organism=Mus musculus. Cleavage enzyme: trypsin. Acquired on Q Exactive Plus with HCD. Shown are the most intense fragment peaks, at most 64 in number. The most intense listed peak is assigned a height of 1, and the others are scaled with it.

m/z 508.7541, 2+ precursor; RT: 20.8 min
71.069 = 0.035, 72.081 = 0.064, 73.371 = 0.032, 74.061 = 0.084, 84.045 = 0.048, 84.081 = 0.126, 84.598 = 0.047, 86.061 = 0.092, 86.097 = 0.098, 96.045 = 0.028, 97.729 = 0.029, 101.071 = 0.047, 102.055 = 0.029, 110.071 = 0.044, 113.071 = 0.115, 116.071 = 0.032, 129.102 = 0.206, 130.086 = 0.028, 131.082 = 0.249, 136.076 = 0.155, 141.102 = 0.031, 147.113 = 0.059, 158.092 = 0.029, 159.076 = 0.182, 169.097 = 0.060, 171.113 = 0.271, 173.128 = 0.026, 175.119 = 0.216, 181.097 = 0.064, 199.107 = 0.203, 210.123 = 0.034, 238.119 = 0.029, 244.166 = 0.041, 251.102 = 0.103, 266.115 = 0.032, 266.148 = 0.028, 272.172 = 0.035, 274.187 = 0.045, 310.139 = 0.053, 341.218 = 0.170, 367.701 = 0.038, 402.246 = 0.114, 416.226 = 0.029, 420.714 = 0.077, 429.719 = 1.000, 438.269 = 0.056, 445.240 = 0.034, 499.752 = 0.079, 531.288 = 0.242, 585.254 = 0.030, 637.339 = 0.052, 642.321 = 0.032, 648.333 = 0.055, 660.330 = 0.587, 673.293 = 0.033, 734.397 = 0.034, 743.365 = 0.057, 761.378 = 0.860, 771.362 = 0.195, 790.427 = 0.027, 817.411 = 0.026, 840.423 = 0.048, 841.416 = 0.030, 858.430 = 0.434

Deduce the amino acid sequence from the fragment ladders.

Taking the precursor at m/z 508.7541 with its charge of 2+, we get a neutral mass of 1015.494 Da.

Beginning at water plus a proton (19.018), read the y ions from the C-terminus:
y1 175.119: +156.101 = R
y2 274.187: +99.068 = V
y3 402.246: +128.059 = Q
y4 531.288: +129.042 = E
y5 660.330: +129.042 = E
y6 761.378: +101.048 = T
y7 858.430: +97.052 = P
From the last y ion to the intact peptide (MH+): 158.07 = a gap that could be A + S, or G + T

From these steps alone: [gap 158.07]PTEEQVR.

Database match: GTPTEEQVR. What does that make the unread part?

GT weighs 158.069, for the gap of 158.07.
Its calculated mass is 1015.493 Da, and the precursor gives 1015.494.

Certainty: confident, 99%
Ion assignments:
* 429.72 = y7++
* 761.38 = y6
* 660.33 = y5
* 858.43 = y7
* 171.11 = int TP-CO
* 131.08 = a2
* 531.29 = y4
* 175.12 = y1
* 199.11 = int TP
* 159.08 = b2
* 402.25 = y3
* 74.06 = immonium T
* 499.75 = parent-H2O++
* 420.71 = y7-H2O++
* 181.10 = int TP-H2O
* 72.08 = immonium V
* 743.37 = y6-H2O
* 840.42 = y7-H2O
* 84.05 = immonium E-H2O
* 101.07 = immonium Q
* 274.19 = y2
* 642.32 = y5-H2O
* 585.25 = int PTEEQ
* 102.06 = immonium E
* 238.12 = b3-H2O
* 158.09 = y1-NH3
* 266.15 = y4++